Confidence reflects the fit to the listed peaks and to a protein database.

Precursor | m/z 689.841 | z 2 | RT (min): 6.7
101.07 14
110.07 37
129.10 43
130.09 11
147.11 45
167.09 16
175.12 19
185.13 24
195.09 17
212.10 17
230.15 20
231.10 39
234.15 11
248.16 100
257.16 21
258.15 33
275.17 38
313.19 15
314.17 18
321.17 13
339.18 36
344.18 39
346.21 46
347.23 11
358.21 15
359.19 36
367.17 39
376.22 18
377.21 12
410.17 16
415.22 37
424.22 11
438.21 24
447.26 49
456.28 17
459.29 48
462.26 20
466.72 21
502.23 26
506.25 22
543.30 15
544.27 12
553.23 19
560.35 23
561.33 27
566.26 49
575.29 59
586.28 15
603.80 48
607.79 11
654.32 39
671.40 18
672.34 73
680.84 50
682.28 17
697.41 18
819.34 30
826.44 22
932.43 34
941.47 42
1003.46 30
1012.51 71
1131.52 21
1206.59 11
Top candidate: ATGHADEHLAQTK - 99%
Mods: none
Elemental formula: C57H91N19O21
Bond coverage: 12 of 12
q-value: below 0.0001
Taxon: Homo sapiens
Interpreted peaks: 147.11 (y1+); 248.16 (y2+); 376.22 (y3+); 447.26 (y4+); 560.35 (y5+); 697.41 (y6+); 826.44 (y7+); 941.47 (y8+); 1012.51 (y9+); 575.29 (y10++); 1206.59 (y11+); 603.80 (y11++); 654.32 (y12++); 367.17 (b4+); 438.21 (b5+); 553.23 (b6+); 682.28 (b7+); 819.34 (b8+); 932.43 (b9+); 466.72 (b9++); 1003.46 (b10+); 502.23 (b10++); 1131.52 (b11+); 566.26 (b11++); 129.10 (y1-H2O+); 130.09 (y1-NH3+); 230.15 (y2-H2O+); 358.21 (y3-H2O+); 359.19 (y3-NH3+); 212.10 (b3-H2O+); 607.79 (b12-H2O++); 339.18 (a4+); 680.84 (prec-H2O++); 167.09 (GH-CO internal); 185.13 (LA internal); 195.09 (GH internal); 313.19 (LAQ internal); 101.07 (imm. Q); 110.07 (imm. H)

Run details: The analysed material came from Homo sapiens. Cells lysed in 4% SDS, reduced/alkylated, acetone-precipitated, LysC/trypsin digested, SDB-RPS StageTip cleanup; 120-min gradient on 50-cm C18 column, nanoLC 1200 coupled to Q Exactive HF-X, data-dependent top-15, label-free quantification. Sample conditions: strain: U-2 OS; material: cells. For digestion, trypsin was used. How were the ions fragmented? By HCD.